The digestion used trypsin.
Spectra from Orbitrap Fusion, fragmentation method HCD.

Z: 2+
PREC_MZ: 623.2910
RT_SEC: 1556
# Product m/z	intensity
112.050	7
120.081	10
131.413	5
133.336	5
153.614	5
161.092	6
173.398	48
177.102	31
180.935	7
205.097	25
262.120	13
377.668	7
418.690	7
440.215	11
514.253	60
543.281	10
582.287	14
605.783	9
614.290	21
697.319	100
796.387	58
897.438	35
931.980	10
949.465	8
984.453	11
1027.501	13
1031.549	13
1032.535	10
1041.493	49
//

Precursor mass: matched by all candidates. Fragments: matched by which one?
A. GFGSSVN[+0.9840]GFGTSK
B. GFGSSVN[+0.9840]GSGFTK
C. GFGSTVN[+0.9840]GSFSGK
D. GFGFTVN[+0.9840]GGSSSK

C - GFGSTVN[+0.9840]GSFSGK.

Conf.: 99%
Labelled peaks:
582.287	y6+
697.319	y7+
796.387	y8+
897.438	y9+
984.453	y10+
1041.493	y11+
205.097	b2+
262.120	b3+
440.215	y9-H2O++
177.102	a2+
614.290	p-H2O++
120.081	F immonium